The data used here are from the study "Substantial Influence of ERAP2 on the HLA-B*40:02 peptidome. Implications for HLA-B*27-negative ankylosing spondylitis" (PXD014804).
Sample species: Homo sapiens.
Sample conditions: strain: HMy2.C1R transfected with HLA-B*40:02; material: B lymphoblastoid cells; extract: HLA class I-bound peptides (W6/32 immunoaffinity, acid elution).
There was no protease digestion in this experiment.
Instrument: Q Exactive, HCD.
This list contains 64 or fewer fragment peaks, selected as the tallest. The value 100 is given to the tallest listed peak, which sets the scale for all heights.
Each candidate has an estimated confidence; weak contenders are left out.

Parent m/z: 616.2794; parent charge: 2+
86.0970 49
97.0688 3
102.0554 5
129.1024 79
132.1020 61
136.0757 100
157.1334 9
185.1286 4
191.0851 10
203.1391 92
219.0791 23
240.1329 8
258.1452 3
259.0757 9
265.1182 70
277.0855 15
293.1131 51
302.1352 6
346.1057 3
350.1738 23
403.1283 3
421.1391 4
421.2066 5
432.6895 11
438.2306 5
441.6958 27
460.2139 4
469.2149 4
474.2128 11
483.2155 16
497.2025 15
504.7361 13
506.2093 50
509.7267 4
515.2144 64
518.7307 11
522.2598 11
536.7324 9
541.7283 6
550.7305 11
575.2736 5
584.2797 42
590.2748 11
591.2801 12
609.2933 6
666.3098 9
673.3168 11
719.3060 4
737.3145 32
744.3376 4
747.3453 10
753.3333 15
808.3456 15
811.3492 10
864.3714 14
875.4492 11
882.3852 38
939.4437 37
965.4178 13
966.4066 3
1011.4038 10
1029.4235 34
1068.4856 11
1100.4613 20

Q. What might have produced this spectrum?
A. YEKTSGSEM[+15.9949]AL
Confidence: 0.99
Competing matches: none close

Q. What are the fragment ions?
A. imm. L/I = 86.0970, imm. E = 102.0554, y1 = 132.1020, imm. Y = 136.0757, y2-H2O = 185.1286, int(M[+15.9949]A-CO) = 191.0851, y2 = 203.1391, int(M[+15.9949]A) = 219.0791, int(EK-H2O) = 240.1329, int(EK) = 258.1452, int(EM[+15.9949]-H2O) = 259.0757, a2 = 265.1182, int(EM[+15.9949]) = 277.0855, b2 = 293.1131, y3 = 350.1738, int(GSEM[+15.9949]) = 421.1391, b3 = 421.2066, b8-H2O++ = 432.6895, b8++ = 441.6958, b9-H2O++ = 506.2093, b9++ = 515.2144, b4 = 522.2598, b10-H2O++ = 541.7283, b10++ = 550.7305, parent-CH4SO++ = 584.2797, b5-H2O = 591.2801, b5 = 609.2933, b6 = 666.3098, b7 = 753.3333, y8 = 811.3492, b8-H2O = 864.3714, y9-CH4SO = 875.4492, b8 = 882.3852, y9 = 939.4437, b9-CH4SO = 965.4178, b9-H2O = 1011.4038, b9 = 1029.4235, y10 = 1068.4856, b10 = 1100.4613

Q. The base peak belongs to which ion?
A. mz=136.0757; ion=imm. Y; description=the immonium ion of tyrosine